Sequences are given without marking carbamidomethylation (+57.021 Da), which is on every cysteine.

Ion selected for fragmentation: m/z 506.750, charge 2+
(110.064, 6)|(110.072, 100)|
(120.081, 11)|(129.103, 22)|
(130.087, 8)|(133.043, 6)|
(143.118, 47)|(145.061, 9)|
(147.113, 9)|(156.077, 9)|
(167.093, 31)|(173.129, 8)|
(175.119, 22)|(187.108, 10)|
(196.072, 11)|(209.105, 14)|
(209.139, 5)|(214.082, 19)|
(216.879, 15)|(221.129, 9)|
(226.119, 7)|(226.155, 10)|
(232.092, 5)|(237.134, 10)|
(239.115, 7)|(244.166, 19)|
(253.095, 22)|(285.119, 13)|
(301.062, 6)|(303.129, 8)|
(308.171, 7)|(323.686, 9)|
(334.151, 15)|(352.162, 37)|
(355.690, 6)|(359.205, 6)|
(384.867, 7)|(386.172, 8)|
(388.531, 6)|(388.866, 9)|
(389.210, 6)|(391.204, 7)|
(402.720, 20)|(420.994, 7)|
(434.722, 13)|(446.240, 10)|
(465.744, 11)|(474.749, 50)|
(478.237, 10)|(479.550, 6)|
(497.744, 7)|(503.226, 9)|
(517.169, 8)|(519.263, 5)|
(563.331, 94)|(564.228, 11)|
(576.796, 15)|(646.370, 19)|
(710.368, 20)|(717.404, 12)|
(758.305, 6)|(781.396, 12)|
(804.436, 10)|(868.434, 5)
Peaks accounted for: 175.12 = y1 +R, 563.33 = y4 +PYK, 710.37 = y5 +M[+15.9949], 355.69 = y5^2, 781.40 = y6 +A, 391.20 = y6^2, 868.43 = y7 +S, 434.72 = y7^2, 478.24 = y8^2 +S, 145.06 = b2 +GS, 232.09 = b3 +S, 303.13 = b4 +A, 646.37 = y5-64, 323.69 = y5-64^2, 717.40 = y6-64, 359.21 = y6-64^2, 804.44 = y7-64, 402.72 = y7-64^2, 446.24 = y8-64^2, 214.08 = b3-18, 285.12 = b4-18, 474.75 = p-64^2, 497.74 = p-18^2
Potential peptides:
* GSSAM[+15.9949]PYKR, 0.99
PTMs: oxidation on M5 | Formula: C42H69N13O14S | Monoisotopic mass: 1011.4808 Da | Explained intensity: 40% | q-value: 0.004 | Protein match: Adenylosuccinate lyase (ADSL, P30566) | Protein positions: 288-296 | Species: Homo sapiens | Neutral mass: 1011.485 Da | Order not shown by the fragments: P6-K8

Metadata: The origin of the sample is Homo sapiens. The protease here was trypsin. The measurements used Q Exactive as the mass spectrometer and HCD for fragmentation.